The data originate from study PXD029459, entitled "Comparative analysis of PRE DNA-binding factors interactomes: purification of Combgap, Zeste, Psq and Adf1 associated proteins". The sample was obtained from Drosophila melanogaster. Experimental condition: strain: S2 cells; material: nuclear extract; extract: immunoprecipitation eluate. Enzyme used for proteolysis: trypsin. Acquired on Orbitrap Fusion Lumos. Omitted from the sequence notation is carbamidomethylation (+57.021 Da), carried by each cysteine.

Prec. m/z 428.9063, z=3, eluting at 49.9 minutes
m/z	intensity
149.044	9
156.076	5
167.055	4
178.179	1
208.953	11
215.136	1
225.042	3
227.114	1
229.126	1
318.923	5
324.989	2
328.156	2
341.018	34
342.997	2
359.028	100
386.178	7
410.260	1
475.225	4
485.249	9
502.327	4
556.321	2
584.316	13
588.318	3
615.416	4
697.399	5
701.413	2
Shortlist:
  RNDVVILFTAH, probability 99%
Mass error: -1.2 ppm | Intensity explained: 22% | Cleavages seen: 8 of 10 | Species: Drosophila melanogaster | Measured neutral mass: 1283.697 Da | Residues the ladder does not order: R1-D3
Peak assignments: 156.076 is y1, 227.114 is y2, 328.156 is y3, 475.225 is y4, 588.318 is y5, 386.178 is b3, 485.249 is b4, 584.316 is b5, 697.399 is b6, 556.321 is b10-H2O²⁺